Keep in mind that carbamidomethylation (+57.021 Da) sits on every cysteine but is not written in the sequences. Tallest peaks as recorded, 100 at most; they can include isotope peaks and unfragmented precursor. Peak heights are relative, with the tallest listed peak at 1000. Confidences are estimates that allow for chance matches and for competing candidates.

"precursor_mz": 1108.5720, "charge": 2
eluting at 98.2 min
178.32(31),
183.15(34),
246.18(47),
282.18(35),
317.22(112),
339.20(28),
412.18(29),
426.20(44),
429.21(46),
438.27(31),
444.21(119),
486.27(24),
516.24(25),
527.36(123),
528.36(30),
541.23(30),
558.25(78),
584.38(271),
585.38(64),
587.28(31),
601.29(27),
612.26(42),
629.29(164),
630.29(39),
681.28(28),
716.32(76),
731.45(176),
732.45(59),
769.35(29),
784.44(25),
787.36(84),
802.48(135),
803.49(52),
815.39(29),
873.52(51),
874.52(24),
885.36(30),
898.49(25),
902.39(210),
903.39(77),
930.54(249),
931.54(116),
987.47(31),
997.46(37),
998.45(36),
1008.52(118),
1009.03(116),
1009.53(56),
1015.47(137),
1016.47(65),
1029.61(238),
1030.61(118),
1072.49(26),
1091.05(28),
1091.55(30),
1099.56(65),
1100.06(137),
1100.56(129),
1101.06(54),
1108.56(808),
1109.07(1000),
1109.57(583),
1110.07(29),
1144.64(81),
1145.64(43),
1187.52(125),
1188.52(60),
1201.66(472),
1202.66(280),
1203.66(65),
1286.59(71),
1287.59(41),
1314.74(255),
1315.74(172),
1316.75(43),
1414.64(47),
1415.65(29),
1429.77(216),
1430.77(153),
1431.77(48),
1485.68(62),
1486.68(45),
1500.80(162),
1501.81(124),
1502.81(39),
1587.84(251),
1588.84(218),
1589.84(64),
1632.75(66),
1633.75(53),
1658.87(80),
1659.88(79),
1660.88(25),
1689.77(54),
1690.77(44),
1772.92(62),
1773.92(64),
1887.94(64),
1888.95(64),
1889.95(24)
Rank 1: AEKDNASADIGDVGAAFGPIAVK
ID confidence: 0.90
Chemical formula: C96H154N26O34
Precursor mass error: +7.8 ppm
Share of listed intensity explained: 97%
Residues whose order the peaks leave open: A1-E2, P19-I20, V22-K23
Peak labels: 1109.07 parent^2+ 13C | 1108.56 parent^2+ | 1109.57 parent^2+ 13C2 | 1201.66 y13 | 1202.66 y13 13C | 584.38 y6 | 1314.74 y14 | 1587.84 y17 | 930.54 y10 | 1029.61 y11 | 1588.84 y17 13C | 1429.77 y15 | 902.39 b9 | 731.45 y7 | 1315.74 y14 13C | 629.29 b6 | 1500.80 y16 | 1430.77 y15 13C | 1015.47 b10 | 1100.06 parent-NH3^2+ | 802.48 y8 | 1100.56 parent-NH3^2+ 13C | 1187.52 b12 | 1501.81 y16 13C | 527.36 y5 | 444.21 b4 | 1030.61 y11 13C | 1008.52 y21^2+ | 1009.03 y21^2+ 13C | 931.54 y10 13C | 317.22 y3 | 787.36 b8 | 1144.64 y12 | 1658.87 y18 | 1659.88 y18 13C | 558.25 b5 | 903.39 b9 13C | 716.32 b7 | 1286.59 b13 | 1632.75 b17 | 1203.66 y13 13C2 | 1016.47 b10 13C | 1099.56 parent-H2O^2+ | 1888.95 y20 13C | 585.38 y6 13C | 1589.84 y17 13C2 | 1773.92 y19 13C | 1887.94 y20 | 1772.92 y19 | 1485.68 b16 | 1188.52 b12 13C | 732.45 y7 13C | 1009.53 y21^2+ 13C2 | 1101.06 parent-NH3^2+ 13C2 | 1689.77 b18 | 1633.75 b17 13C | 803.49 y8 13C | 873.52 y9 | 1431.77 y15 13C2 | 1414.64 b15 | 246.18 y2 | 429.21 internal KDNA | 1486.68 b16 13C | 1690.77 b18 13C | 426.20 b4-H2O | 1145.64 y12 13C | 1316.75 y14 13C2 | 612.26 b6-NH3 | 1287.59 b13 13C | 630.29 b6 13C | 1502.81 y16 13C2 | 997.46 b10-H2O | 998.45 b10-NH3 | 282.18 internal PIA | 987.47 a10 | 528.36 y5 13C | 541.23 b5-NH3 | 885.36 b9-NH3 | 1415.65 b15 13C | 1110.07 parent^2+ 13C3 | 769.35 b8-H2O | 339.20 internal GPIA | 601.29 a6 | 1072.49 b11 | 1660.88 y18 13C2 | 1889.95 y20 13C2 | 874.52 y9 13C

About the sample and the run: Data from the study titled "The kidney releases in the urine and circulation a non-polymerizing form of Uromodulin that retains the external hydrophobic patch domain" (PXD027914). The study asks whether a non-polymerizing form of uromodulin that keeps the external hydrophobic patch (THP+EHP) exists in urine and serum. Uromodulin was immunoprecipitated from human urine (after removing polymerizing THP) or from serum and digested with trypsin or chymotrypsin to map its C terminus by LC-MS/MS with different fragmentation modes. Experimental condition: organism: Homo sapiens; method: Orbitrap Fusion Lumos, trypsin digest, EThcD. Enzyme: trypsin. Precursors were fragmented using HCD.